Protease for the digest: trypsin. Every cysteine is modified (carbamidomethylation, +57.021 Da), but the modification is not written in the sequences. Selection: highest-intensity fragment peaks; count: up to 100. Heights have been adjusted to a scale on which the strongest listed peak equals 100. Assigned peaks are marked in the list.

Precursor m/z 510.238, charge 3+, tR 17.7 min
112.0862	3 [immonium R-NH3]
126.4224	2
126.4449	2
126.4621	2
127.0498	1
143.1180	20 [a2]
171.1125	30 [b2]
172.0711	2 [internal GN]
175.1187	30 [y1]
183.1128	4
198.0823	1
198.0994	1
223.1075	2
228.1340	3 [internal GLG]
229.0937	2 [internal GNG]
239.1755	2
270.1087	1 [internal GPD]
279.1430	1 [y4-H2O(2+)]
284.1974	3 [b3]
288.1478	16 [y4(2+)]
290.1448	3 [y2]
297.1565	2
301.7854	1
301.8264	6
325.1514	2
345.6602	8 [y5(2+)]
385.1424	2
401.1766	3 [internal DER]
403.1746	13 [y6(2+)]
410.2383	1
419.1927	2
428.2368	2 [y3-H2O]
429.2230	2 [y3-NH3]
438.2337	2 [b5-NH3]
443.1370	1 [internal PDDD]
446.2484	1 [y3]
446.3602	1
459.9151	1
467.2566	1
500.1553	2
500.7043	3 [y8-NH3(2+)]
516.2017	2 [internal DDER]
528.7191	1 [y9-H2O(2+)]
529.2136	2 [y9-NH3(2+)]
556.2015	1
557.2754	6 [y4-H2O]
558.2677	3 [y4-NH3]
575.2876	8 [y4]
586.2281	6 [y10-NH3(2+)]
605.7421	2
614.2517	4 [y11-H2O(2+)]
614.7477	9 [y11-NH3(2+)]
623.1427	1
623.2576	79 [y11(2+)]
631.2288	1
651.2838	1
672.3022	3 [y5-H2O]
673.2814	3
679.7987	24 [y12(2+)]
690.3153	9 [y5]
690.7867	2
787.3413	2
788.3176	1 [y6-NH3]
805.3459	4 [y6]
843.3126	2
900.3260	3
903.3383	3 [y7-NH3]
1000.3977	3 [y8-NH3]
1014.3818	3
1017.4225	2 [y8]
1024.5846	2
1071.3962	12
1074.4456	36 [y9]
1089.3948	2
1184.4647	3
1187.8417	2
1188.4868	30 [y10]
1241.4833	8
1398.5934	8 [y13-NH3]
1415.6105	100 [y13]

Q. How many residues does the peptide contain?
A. Peptide length = 14 residues.

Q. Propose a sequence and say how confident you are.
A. {"LGLGNGPDDDERDR": "99%"}

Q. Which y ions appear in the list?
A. y1, y2, y3, y4, y5, y6, y8, y9, y10, y11, y12 and y13.